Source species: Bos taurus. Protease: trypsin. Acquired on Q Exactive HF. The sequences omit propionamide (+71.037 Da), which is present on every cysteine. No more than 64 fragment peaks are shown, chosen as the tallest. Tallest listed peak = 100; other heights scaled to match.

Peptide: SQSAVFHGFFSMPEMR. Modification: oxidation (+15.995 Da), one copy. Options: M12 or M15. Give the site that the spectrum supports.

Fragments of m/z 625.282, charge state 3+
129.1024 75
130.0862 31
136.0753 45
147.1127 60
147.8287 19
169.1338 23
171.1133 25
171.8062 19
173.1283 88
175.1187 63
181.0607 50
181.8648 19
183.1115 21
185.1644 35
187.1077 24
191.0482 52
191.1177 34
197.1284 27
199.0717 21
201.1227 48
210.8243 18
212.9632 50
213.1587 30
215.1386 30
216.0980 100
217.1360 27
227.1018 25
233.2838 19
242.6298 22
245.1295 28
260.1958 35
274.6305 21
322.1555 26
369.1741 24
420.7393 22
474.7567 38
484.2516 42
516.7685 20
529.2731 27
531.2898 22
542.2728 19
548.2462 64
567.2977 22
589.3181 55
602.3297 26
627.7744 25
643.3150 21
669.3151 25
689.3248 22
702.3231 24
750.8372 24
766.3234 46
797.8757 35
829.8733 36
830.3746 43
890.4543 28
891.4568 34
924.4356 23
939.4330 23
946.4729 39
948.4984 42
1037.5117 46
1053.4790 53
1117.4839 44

ion(s): y4^2+ at 274.6305, y2 at 322.1555 and y4 at 548.2462 | fits: M15 | does not fit: M12. Result: site M15, SQSAVFHGFFSMPEM(+15.99)R.

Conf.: 99%
Peaks accounted for:
- y1, 175.1187
- b2-17, 199.0717
- b2, 216.0980
- y4-64^2+, 242.6298
- y4^2+, 274.6305
- y2, 322.1555
- y4-64, 484.2516
- y4, 548.2462
- y10^2+, 627.7744
- y6-64, 702.3231
- y12^2+, 750.8372
- y6, 766.3234
- y14-64^2+, 797.8757
- y14^2+, 829.8733
- y14^2+ M+1, 830.3746
- y9-64, 1053.4790
- y9, 1117.4839